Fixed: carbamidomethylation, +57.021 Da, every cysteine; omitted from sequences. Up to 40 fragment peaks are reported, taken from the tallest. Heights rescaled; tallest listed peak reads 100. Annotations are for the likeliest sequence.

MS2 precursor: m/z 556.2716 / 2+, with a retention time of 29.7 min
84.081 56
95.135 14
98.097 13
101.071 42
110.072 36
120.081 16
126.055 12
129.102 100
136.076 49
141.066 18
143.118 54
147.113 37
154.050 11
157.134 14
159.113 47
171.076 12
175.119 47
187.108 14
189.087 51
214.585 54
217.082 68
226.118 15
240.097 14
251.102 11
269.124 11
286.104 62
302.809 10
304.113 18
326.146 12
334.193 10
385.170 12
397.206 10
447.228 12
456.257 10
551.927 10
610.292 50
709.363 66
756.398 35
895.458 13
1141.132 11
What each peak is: 175.119 [y1 +R] | 447.228 [y4 +QGS] | 610.292 [y5 +Y] | 709.363 [y6 +V] | 895.458 [y8 +SV] | 217.082 [b2 +SE] | 304.113 [b3 +S] | 286.104 [b3-H2O] | 385.170 [b4-H2O] | 189.087 [a2] | 101.071 [imm. Q] | 136.076 [imm. Y]
Peptide: SESVVYQGSR, firm
Modifications: none | Molecular formula: C46H74N14O18 | Theoretical neutral mass: 1110.5306 Da | Mass error: -1.7 ppm | Explained intensity: 42% | Bond coverage: 6 of 9 | Source protein: Protein disulfide-isomerase (PDI1, P17967) | Residues: 462-471 | Protein's organism: Saccharomyces cerevisiae | Observed mass: 1110.529 Da

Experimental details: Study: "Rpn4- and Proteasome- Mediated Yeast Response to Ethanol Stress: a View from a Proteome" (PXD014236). The sample material stems from Saccharomyces cerevisiae. Sample conditions: medium: YPD. Proteins were digested with trypsin. Data acquired on Q Exactive HF.